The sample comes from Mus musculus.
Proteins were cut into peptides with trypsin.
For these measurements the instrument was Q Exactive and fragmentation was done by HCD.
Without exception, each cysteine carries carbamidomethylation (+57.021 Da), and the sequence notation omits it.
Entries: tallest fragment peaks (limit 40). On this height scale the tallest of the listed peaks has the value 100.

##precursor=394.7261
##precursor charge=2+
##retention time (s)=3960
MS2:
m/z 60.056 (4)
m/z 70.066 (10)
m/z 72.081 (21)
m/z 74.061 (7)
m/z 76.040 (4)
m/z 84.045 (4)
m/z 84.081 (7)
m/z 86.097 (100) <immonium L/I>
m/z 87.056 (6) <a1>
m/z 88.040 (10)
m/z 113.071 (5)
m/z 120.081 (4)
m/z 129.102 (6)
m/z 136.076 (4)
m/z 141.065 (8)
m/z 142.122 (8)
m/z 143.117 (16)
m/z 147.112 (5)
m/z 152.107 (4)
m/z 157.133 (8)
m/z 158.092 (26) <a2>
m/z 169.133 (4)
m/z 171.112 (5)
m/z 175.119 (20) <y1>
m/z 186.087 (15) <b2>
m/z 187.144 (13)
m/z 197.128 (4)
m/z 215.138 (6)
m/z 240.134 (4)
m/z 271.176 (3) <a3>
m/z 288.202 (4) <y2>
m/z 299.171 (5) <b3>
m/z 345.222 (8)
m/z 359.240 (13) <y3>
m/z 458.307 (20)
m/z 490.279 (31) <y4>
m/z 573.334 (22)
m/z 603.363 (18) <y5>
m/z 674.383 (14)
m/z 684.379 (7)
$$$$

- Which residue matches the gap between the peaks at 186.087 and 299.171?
  Measured gap 113.084 versus residue mass 113.084: a match to leucine or isoleucine (L/I).

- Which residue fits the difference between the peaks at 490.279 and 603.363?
  A residue mass of 113.084, that of leucine or isoleucine (L/I), matches the observed gap of 113.084.

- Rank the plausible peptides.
  NAIMAIR
Reliability: 0.98
Apparently also in the isolation window: ITDIGIR, 2+, precursor 394.24. Ions: 215.138 [b2]; 345.222 [y3]; 458.307 [y4]; 573.334 [y5]; 674.383 [y6]